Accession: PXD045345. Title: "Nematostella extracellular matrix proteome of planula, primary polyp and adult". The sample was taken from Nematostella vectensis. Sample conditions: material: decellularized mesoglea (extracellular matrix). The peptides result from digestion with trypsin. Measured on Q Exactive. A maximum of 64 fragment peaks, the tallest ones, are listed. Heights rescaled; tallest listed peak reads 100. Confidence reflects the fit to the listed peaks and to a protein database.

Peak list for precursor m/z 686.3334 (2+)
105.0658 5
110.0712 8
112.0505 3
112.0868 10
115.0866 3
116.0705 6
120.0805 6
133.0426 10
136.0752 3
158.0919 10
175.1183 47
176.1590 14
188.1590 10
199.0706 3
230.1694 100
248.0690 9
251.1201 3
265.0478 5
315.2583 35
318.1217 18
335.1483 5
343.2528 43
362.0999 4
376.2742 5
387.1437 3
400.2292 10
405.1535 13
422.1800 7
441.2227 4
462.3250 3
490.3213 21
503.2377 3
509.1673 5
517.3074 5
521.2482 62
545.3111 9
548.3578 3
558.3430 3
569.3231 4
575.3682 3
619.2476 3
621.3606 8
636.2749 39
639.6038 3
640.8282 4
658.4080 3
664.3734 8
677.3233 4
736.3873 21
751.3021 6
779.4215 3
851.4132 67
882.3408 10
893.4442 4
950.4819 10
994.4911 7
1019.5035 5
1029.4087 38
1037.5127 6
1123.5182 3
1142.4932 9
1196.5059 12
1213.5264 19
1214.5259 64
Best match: (tmt)-IFMDDVSC(cam)R
ID confidence: 0.99
Calculated monoisotopic mass: 1370.6525 Da; Share of listed intensity explained: 71%; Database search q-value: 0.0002; Measured neutral mass: 1370.652 Da
Labelled peaks:
* 175.1183 = y1
* 335.1483 = y2
* 422.1800 = y3
* 521.2482 = y4
* 636.2749 = y5
* 751.3021 = y6
* 882.3408 = y7
* 1029.4087 = y8
* 343.2528 = b1
* 490.3213 = b2
* 621.3606 = b3
* 736.3873 = b4
* 851.4132 = b5
* 950.4819 = b6
* 1037.5127 = b7
* 158.0919 = y1-NH3
* 318.1217 = y2-NH3
* 405.1535 = y3-NH3
* 503.2377 = y4-H2O
* 619.2476 = y5-NH3
* 1019.5035 = b7-H2O
* 315.2583 = a1
* 462.3250 = a2
* 677.3233 = precursor-H2O++
* 248.0690 = internal SC(cam)
* 362.0999 = internal MDD
* 509.1673 = internal FMDD
* 112.0868 = imm R-NH3
* 120.0805 = imm F
* 133.0426 = imm C(cam)
* 230.1694 = cleaved tag